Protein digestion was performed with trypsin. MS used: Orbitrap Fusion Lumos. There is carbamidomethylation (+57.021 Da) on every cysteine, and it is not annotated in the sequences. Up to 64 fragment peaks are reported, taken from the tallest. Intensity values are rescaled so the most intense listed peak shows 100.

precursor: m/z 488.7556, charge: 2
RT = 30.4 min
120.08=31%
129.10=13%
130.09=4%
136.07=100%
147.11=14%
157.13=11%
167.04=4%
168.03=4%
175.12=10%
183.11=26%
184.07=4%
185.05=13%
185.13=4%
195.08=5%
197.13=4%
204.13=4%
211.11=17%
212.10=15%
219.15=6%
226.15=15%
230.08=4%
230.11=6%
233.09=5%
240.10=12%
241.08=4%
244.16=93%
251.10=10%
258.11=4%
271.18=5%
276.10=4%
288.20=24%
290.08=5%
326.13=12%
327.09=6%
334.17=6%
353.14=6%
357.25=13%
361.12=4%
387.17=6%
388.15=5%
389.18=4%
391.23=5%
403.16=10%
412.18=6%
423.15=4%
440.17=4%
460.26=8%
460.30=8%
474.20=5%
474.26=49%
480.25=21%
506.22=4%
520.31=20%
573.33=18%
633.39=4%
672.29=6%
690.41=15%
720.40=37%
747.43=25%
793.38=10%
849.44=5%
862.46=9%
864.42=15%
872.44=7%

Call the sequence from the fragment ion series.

Precursor at m/z 488.7556 and 2+, hence neutral mass 975.497 Da.

y series (read from the C-terminus; start 19.018, water plus a proton):
y1 147.11: +128.09 = K
y2 244.16: +97.05 = P
y3 357.25: +113.09 = L/I
y4 520.31: +163.06 = Y
y5 633.39: +113.08 = L/I
y6 690.41: +57.02 = G
y7 747.43: +57.02 = G
y8 862.46: +115.03 = D
From the last y ion up to MH+: 114.04 = N

NDGGLYLPK matches; calculated mass 975.503 Da. The steps do not tell L from I, so the letters chosen there are not shown by the ladders.

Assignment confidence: 0.99
Peak assignments: 136.07 imm(Y), 244.16 y(2), 747.43 y(7), 520.31 y(4), 226.15 y(2)-H2O, 690.41 y(6), 147.11 y(1), 357.25 y(3), 129.10 y(1)-H2O, 862.46 y(8), 334.17 int. GLY, 327.09 b(4)-NH3, 633.39 y(5), 130.09 y(1)-NH3, 230.08 b(2), 440.17 b(5)-NH3